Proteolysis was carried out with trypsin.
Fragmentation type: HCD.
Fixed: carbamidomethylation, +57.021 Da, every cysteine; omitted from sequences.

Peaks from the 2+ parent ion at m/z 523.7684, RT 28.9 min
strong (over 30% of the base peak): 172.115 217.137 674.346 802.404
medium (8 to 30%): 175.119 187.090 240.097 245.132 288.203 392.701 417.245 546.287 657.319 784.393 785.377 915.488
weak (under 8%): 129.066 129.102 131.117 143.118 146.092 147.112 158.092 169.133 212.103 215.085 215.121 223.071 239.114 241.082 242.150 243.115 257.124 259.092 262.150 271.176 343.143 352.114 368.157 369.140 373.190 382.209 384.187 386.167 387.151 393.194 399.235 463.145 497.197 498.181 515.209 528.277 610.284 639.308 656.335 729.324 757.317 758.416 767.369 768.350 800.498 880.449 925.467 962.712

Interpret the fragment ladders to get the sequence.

For the precursor at m/z 523.7684 in charge state 2+, the neutral mass is 1045.522 Da.

Reading the y ions from the C-terminus, with water plus a proton (19.018) as the start:
y1 175.119: +156.101 = R
y2 288.203: +113.084 = L/I
y3 417.245: +129.042 = E
y4 546.287: +129.042 = E
y5 674.346: +128.059 = Q
y6 802.404: +128.058 = Q
y7 915.488: +113.084 = L/I
Step from the final y ion to the whole peptide (MH+): 131.04 = M

b ladder from the N-terminus, baseline proton = 1.007:
b2 245.132: +244.125 = a gap, perhaps F + P, or L/I + M
b3 373.190: +128.058 = Q

This spectrum was matched to MIQQEEIR, which has a computed mass of 1045.523 Da. The steps do not tell L from I, so the letters chosen there are not shown by the ladders.

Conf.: 99%
Marked peaks: y1-17 at 158.092 | y1 at 175.119 | a2 at 217.137 | internal EE-18 at 241.082 | internal IQ at 242.150 | b2 at 245.132 | internal QQ at 257.124 | internal EE at 259.092 | y2-17 at 271.176 | y2 at 288.203 | internal QQE-18 at 368.157 | internal QEE-18 at 369.140 | b3 at 373.190 | internal QQE at 386.167 | internal QEE at 387.151 | y6-18^2 at 392.701 | y6-17^2 at 393.194 | y3-18 at 399.235 | y3 at 417.245 | internal QQEE at 515.209 | y4-18 at 528.277 | y4 at 546.287 | y5-18 at 656.335 | y5-17 at 657.319 | y5 at 674.346 | y6-18 at 784.393 | y6-17 at 785.377 | y6 at 802.404 | y7 at 915.488